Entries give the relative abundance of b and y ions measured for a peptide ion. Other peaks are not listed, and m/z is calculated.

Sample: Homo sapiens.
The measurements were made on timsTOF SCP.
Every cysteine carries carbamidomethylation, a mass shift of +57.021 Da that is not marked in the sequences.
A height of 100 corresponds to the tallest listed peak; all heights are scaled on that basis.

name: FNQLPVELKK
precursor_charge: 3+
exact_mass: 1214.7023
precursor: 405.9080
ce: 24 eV
msms:
  259.171: 24  # y4²⁺
  262.119: 41  # b2
  357.231: 77  # y6²⁺
  388.292: 35  # y3
  390.177: 100  # b3
  503.261: 57  # b4
  517.334: 57  # y4
  534.824: 72  # y9²⁺
  600.314: 23  # b5
  616.403: 61  # y5
  713.456: 57  # y6
  826.540: 27  # y7

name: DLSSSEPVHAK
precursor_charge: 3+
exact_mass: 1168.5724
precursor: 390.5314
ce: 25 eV
msms:
  355.209: 76  # y3
  454.277: 41  # y4
  551.330: 53  # y5
  680.373: 100  # y6
  767.405: 9  # y7

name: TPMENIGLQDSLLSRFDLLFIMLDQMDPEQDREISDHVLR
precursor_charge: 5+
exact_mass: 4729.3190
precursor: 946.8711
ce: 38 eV
msms:
  524.330: 77  # y4
  797.403: 79  # y13²⁺
  854.916: 90  # y14²⁺
  856.423: 43  # b8
  920.436: 100  # y15²⁺
  984.466: 43  # y16²⁺
  1041.979: 66  # y17²⁺
  1072.556: 79  # b19²⁺
  1098.521: 46  # y18²⁺
  1099.509: 68  # b10
  1164.041: 63  # y19²⁺
  1202.633: 64  # b21²⁺

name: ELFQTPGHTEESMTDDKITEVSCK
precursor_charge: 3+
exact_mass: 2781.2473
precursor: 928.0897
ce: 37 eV
msms:
  390.202: 100  # b3
  493.244: 52  # y4
  518.261: 78  # b4
  540.274: 93  # y9²⁺
  619.309: 67  # b5
  622.286: 43  # y5
  723.334: 40  # y6
  886.390: 8  # y15²⁺
  910.442: 67  # b8
  973.925: 76  # b17²⁺
  1133.004: 41  # y20²⁺
  1140.532: 66  # b10

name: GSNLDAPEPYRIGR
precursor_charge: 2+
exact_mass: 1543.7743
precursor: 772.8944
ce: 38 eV
msms:
  372.188: 65  # b4
  487.215: 79  # b5
  761.442: 63  # y6
  784.347: 100  # b8
  987.537: 94  # y8

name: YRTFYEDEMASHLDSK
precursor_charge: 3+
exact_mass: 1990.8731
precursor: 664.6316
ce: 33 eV
msms:
  234.145: 30  # y2
  320.172: 75  # b2
  366.179: 47  # b5²⁺
  379.196: 63  # y7²⁺
  444.716: 92  # y8²⁺
  488.214: 76  # b7²⁺
  552.735: 27  # b8²⁺
  566.751: 94  # y10²⁺
  568.288: 41  # b4
  599.315: 40  # y5
  618.255: 80  # b9²⁺
  686.347: 25  # y6
  731.351: 50  # b5
  757.384: 49  # y7
  786.338: 25  # y13²⁺
  836.862: 100  # y14²⁺
  860.394: 59  # b6
  879.875: 59  # b14²⁺
  888.424: 38  # y8
  975.421: 65  # b7
  1017.467: 20  # y9
  1104.463: 74  # b8
  1132.494: 33  # y10
  1393.573: 33  # b11

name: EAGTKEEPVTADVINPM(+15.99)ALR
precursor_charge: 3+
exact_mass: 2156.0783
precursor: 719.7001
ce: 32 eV
msms:
  302.168: 100  # y5²⁺
  359.240: 28  # y3
  415.731: 72  # y7²⁺
  471.232: 60  # b9²⁺
  521.756: 93  # b10²⁺
  557.275: 45  # b11²⁺
  603.328: 82  # y5
  614.788: 33  # b12²⁺
  664.322: 61  # b13²⁺
  717.371: 80  # y6
  745.336: 33  # b7
  830.455: 37  # y7
  842.389: 26  # b8
  929.524: 17  # y8
  941.457: 44  # b9
  979.007: 46  # y18²⁺
  991.991: 55  # b19²⁺
  1042.505: 24  # b10
  1044.551: 46  # y9
  1228.569: 28  # b12

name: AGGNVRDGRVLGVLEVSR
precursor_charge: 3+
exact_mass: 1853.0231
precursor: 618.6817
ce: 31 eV
msms:
  278.154: 29  # b6²⁺
  361.219: 58  # y3
  592.859: 100  # y11²⁺
  670.327: 71  # b7
  702.414: 85  # y6
  747.413: 88  # b15²⁺
  759.436: 60  # y7

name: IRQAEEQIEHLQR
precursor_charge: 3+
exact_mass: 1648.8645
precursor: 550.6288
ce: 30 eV
msms:
  270.192: 78  # b2
  364.190: 73  # b6²⁺
  416.262: 100  # y3
  428.220: 99  # b7²⁺
  462.257: 76  # y7²⁺
  469.288: 79  # b4
  549.283: 80  # b9²⁺
  553.320: 57  # y4
  598.331: 74  # b5
  674.354: 81  # b11²⁺
  682.363: 92  # y5
  727.373: 35  # b6
  795.447: 71  # y6
  855.432: 18  # b7
  968.516: 20  # b8

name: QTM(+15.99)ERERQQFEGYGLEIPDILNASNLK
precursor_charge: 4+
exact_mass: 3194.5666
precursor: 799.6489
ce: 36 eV
msms:
  380.222: 100  # y7²⁺
  532.309: 51  # y5
  542.803: 86  # y10²⁺
  599.346: 87  # y11²⁺
  646.352: 47  # y6
  740.336: 59  # b11²⁺
  759.436: 55  # y7
  872.520: 26  # y8
  878.889: 74  # b14²⁺
  999.952: 71  # b16²⁺
  1056.494: 93  # b17²⁺
  1084.600: 43  # y10
  1496.832: 7  # y14

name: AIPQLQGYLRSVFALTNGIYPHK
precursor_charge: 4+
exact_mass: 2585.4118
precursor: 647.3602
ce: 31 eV
msms:
  357.700: 33  # y6²⁺
  381.224: 37  # y3
  521.788: 54  # y9²⁺
  544.288: 44  # y4
  557.306: 100  # y10²⁺
  657.372: 33  # y5
  714.393: 68  # y6
  737.414: 31  # b13²⁺
  772.933: 77  # b14²⁺
  828.436: 47  # y7
  829.475: 14  # b15²⁺
  929.484: 71  # y8
  940.015: 7  # y16²⁺

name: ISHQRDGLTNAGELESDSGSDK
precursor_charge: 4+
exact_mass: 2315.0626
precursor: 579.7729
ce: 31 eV
msms:
  338.182: 56  # b3
  349.172: 43  # y3
  406.193: 38  # y4
  454.241: 60  # b8²⁺
  493.225: 19  # y5
  504.765: 67  # b9²⁺
  561.786: 59  # b10²⁺
  597.305: 44  # b11²⁺
  608.252: 46  # y6
  622.342: 20  # b5
  625.815: 55  # b12²⁺
  690.337: 100  # b13²⁺
  695.284: 38  # y7
  824.327: 73  # y8
  907.474: 43  # b8
  937.411: 36  # y9

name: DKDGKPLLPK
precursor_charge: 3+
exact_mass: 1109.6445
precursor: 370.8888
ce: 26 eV
msms:
  244.129: 36  # b2
  244.166: 88  # y2
  284.197: 49  # y5²⁺
  321.166: 100  # b6²⁺
  357.250: 99  # y3
  359.156: 7  # b3
  416.178: 50  # b4
  434.269: 62  # y8²⁺
  470.334: 67  # y4
  544.273: 59  # b5
  567.386: 60  # y5
  641.325: 53  # b6
  754.409: 42  # b7
  867.493: 55  # b8

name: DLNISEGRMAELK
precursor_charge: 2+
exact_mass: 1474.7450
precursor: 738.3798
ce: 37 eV
msms:
  260.197: 69  # y2
  389.239: 42  # y3
  543.277: 100  # b5
  672.320: 67  # b6
  804.440: 34  # y7
  933.482: 27  # y8
  1216.563: 46  # b11
  1247.641: 38  # y11
  1329.647: 9  # b12